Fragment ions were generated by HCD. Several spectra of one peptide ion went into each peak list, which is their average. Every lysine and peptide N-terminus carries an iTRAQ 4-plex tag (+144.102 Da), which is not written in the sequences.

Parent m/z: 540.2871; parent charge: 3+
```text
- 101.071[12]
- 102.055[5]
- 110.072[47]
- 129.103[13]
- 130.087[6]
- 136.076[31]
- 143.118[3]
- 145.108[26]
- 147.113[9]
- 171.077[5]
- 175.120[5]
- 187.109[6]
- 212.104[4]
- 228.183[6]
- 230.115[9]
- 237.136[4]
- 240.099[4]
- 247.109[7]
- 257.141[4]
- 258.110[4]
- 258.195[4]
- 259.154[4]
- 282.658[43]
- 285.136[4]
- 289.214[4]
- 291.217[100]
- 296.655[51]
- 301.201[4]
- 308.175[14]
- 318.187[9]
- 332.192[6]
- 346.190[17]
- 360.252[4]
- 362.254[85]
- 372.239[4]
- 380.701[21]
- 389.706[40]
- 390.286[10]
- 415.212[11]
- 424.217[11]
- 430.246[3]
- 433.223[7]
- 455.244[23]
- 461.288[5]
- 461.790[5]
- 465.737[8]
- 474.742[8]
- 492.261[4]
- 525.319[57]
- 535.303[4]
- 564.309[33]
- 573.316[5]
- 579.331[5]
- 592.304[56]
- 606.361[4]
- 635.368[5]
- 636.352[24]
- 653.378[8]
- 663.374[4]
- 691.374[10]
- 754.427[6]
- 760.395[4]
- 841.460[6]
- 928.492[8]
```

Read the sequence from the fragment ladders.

In neutral form, the 3+ precursor at m/z 540.2871 has a mass of 1617.839 Da.

y series, reading in from the C-terminus, initial value water plus a proton (19.018):
y1 291.217: +272.199 = K(+144.10)
y2 362.254: +71.037 = A
y3 525.319: +163.065 = Y
y4 653.378: +128.059 = Q
y5 754.427: +101.049 = T
y6 841.460: +87.033 = S
y7 928.492: +87.032 = S
Between the last y ion and the whole peptide (MH+): 690.35 = a gap, not read here

From a start of one proton (1.007), the b ions read from the N-terminal end:
b1 308.175: +307.168 = Y with the terminal +144.10
b2 455.244: +147.069 = F
b3 592.304: +137.060 = H
b4 691.374: +99.070 = V

The match is YFHVSSTQYAK (calculated mass 1617.839 Da).

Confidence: 0.99
Fragment ions:
m/z 101.071: imm(Q)
m/z 110.072: imm(H)
m/z 136.076: imm(Y)
m/z 145.108: tag ion
m/z 187.109: internal VS
m/z 212.104: internal TQ-H2O
m/z 230.115: internal TQ
m/z 237.136: internal HV
m/z 257.141: internal FH-CO
m/z 285.136: internal FH
m/z 291.217: y1
m/z 296.655: b3 2+
m/z 308.175: b1
m/z 346.190: b4 2+
m/z 362.254: y2
m/z 380.701: b5-H2O 2+
m/z 389.706: b5 2+
m/z 424.217: b6-H2O 2+
m/z 433.223: b6 2+
m/z 455.244: b2
m/z 474.742: b7-H2O 2+
m/z 525.319: y3
m/z 564.309: a3
m/z 592.304: b3
m/z 635.368: y4-H2O
m/z 636.352: y4-NH3
m/z 653.378: y4
m/z 663.374: a4
m/z 691.374: b4
m/z 754.427: y5
m/z 760.395: b5-H2O
m/z 841.460: y6
m/z 928.492: y7